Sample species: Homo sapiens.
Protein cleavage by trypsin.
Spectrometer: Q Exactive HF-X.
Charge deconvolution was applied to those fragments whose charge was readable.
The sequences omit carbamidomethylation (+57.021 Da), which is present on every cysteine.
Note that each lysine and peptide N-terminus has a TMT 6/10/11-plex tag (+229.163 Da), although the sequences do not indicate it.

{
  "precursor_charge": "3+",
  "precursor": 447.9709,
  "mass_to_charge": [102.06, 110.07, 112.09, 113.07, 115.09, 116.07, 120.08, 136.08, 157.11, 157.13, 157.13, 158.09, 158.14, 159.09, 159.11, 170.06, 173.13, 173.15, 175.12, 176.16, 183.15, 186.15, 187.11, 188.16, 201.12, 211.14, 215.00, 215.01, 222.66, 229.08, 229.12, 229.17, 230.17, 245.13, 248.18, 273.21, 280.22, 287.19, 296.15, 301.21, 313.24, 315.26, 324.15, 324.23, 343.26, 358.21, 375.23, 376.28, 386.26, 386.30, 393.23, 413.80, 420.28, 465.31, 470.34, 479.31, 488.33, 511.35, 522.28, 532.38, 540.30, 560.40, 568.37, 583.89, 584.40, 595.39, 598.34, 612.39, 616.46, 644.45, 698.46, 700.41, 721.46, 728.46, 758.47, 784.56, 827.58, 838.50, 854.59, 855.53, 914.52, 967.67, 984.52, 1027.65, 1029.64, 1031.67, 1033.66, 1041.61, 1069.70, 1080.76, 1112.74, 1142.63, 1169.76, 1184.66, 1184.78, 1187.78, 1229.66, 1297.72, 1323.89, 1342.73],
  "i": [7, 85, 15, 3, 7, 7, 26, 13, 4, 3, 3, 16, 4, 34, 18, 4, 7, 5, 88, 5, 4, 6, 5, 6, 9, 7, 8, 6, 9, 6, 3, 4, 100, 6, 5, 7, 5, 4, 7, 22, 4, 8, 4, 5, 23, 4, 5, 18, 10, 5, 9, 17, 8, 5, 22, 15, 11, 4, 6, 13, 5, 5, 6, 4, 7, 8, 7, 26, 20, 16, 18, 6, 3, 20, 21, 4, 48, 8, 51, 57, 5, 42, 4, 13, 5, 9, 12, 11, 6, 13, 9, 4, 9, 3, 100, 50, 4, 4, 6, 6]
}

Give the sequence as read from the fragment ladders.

The precursor at m/z 447.9709 with charge 3+ has a neutral mass of 1340.891 Da.

y ions: C-terminus first, starting mass water plus a proton (19.018):
y1 175.12: +156.10 = R
y3 375.23: +200.11 = perhaps L/I + S, or T + V (order unknown)
y ion 698.46: +323.23 = a gap, left open
What is left from the last y ion to MH+: 643.44 = perhaps G + K(+229.16), after taking off the terminal +229.16 (order unknown)

b series, N-terminal end first, starting from the mass of a proton (1.007):
b1 287.19: +286.18 = G with the terminal +229.16
b2 644.45: +357.26 = K(+229.16)
b4 854.59: +210.14 = perhaps L/I + P (order unknown)
b5 967.67: +113.08 = L/I
b6 1080.76: +113.09 = L/I
From: last b ion; to: whole peptide (MH+ - H2O); difference: 243.13 = perhaps R + S (order unknown)

Joining the ladders at b 1080.76 and y 175.12: 87.03 = S

Putting the steps together: GK<gap 210.14>LLSR. This is not a full sequence. Each L may be isoleucine.

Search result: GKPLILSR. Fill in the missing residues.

PL weighs 210.137, for the gap of 210.14.
Calculated mass 1340.891 Da; observed 1340.891 Da.

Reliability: very strong, 99%
Peak identities: 230.17 (whole tag) | 175.12 (y_1) | 854.59 (b_4) | 967.67 (b_5) | 301.21 (y_5 2+) | 616.46 (a_2) | 698.46 (y_6) | 158.09 (y_1-NH3) | 644.45 (b_2) | 112.09 (immonium R-NH3) | 1080.76 (b_6) | 584.40 (b_7 2+) | 245.13 (y_2-NH3) | 375.23 (y_3) | 324.23 (int. PLI) | 157.11 (y_1-H2O) | 358.21 (y_3-NH3) | 287.19 (b_1)